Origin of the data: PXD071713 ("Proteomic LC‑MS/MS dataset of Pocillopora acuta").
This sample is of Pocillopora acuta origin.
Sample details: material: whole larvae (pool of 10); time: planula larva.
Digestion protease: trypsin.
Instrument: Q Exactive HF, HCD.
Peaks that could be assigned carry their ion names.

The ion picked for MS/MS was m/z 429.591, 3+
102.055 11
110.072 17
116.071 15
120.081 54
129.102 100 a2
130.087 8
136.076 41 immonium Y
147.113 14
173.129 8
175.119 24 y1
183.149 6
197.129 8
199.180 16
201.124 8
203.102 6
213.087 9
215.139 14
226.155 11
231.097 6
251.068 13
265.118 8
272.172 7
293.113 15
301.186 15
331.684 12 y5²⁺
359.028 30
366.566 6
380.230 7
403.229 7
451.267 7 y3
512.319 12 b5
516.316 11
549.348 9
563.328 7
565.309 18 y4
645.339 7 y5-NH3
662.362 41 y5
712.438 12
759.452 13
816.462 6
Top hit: GVKVQLPNYLR
Confidence: 99%
Calculated mass: 1285.7507 Da
Matched intensity: 41%
Cleavages seen: 5 of 10
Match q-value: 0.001
Measured neutral mass: 1285.751 Da
Order not fixed by the main ion series: G1-Q5, Y9-L10